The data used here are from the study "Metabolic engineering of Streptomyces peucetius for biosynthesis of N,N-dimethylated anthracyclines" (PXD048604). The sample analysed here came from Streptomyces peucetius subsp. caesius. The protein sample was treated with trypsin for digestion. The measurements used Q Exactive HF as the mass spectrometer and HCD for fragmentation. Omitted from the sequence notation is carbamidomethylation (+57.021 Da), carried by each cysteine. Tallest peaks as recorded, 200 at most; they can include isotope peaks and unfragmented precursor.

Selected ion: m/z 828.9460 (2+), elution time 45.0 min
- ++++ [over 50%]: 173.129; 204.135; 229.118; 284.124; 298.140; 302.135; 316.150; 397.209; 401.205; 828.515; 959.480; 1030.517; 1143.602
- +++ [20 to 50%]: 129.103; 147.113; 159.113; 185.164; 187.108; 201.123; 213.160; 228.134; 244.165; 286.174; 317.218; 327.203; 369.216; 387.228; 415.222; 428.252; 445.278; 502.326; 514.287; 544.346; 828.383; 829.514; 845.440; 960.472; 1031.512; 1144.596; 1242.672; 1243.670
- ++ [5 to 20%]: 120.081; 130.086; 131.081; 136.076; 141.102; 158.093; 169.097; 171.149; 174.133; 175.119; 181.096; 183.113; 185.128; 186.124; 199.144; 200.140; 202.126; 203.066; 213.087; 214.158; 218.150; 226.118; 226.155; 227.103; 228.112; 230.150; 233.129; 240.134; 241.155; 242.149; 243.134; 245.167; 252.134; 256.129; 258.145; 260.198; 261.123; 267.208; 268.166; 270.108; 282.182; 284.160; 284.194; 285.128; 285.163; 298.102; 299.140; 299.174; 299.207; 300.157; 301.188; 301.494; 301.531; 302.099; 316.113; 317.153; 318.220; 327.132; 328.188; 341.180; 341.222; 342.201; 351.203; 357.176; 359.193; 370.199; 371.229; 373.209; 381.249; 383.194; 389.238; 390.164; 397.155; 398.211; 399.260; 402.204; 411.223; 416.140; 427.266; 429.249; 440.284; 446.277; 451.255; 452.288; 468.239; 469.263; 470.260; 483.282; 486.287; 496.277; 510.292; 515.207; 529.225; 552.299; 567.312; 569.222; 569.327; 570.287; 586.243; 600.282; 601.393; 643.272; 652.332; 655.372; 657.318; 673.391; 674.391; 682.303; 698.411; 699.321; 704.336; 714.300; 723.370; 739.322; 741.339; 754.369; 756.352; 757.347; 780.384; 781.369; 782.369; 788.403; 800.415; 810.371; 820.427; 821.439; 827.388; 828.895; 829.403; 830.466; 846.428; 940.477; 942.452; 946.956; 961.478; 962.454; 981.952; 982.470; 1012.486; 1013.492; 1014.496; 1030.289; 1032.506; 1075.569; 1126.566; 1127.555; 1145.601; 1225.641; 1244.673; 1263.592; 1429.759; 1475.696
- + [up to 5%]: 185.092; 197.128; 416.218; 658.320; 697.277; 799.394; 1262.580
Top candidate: IDSVVLANGDEVQIGK
Estimated confidence: high, 99%
Modified residues: none
Calculated mass: 1655.8730 Da
Precursor mass error: +2.7 ppm
Explained intensity: 57%
Bond coverage: 13 of 15
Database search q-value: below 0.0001
Source protein: FHA domain-containing protein (OGH68_05580, A0ABY6IL14)
Position in protein: 284-299
Taxon: Streptomyces peucetius
Residues whose order the peaks leave open: I1-D2, G9-D10
Ion assignments: 129.10 [y_1-18]; 130.09 [y_1-17]; 147.11 [y_1]; 171.15 [int(VV-28)]; 185.13 [int(LA)]; 185.16 [int(VL-28)]; 186.12 [y_2-18]; 187.11 [y_2-17]; 199.14 [int(VV)]; 200.14 [int(VQ-28)]; 201.12 [a_2]; 202.13 [a_2 isotope]; 203.07 [int(DS)]; 204.14 [y_2]; 213.16 [int(VL)]; 228.13 [int(VQ)]; 229.12 [b_2]; 242.15 [int(QI)]; 268.17 [int(SVV-18)]; 284.12 [int(DSV-18)]; 285.13 [int(DSV-18) isotope]; 286.17 [int(SVV)]; 298.14 [b_3-18]; 299.14 [b_3-18 isotope]; 299.17 [int(LAN)]; 299.21 [y_3-18]; 302.10 [int(GDE)]; 302.14 [int(DSV)]; 316.15 [b_3]; 317.15 [b_3 isotope]; 317.22 [y_3]; 318.22 [y_3 isotope]; 341.22 [int(VQI)]; 357.18 [int(EVQ)]; 387.23 [a_4]; 397.21 [b_4-18]; 398.21 [b_4-18 isotope]; 399.26 [int(SVVL)]; 401.21 [int(DSVV)]; 402.20 [int(DSVV) isotope]; 415.22 [b_4]; 416.14 [int(NGDE)]; 427.27 [y_4-18]; 428.25 [y_4-17]; 445.28 [y_4]; 470.26 [int(EVQI)]; 496.28 [b_5-18]; 514.29 [b_5]; 544.35 [y_5]; 655.37 [y_6-18]; 673.39 [y_6]; 674.39 [y_6 isotope]; 698.41 [b_7]; 820.43 [prec-17^2+]; 845.44 [y_8]; 942.45 [y_9-17]; 959.48 [y_9]; 1013.49 [y_10-17]; 1014.50 [y_10-17 isotope]; 1030.52 [y_10]; 1031.51 [y_10 isotope]; 1126.57 [y_11-17]; 1143.60 [y_11]; 1144.60 [y_11 isotope]; 1145.60 [y_11 2nd isotope]; 1225.64 [y_12-17]; 1242.67 [y_12]; 1243.67 [y_12 isotope]; 1244.67 [y_12 2nd isotope]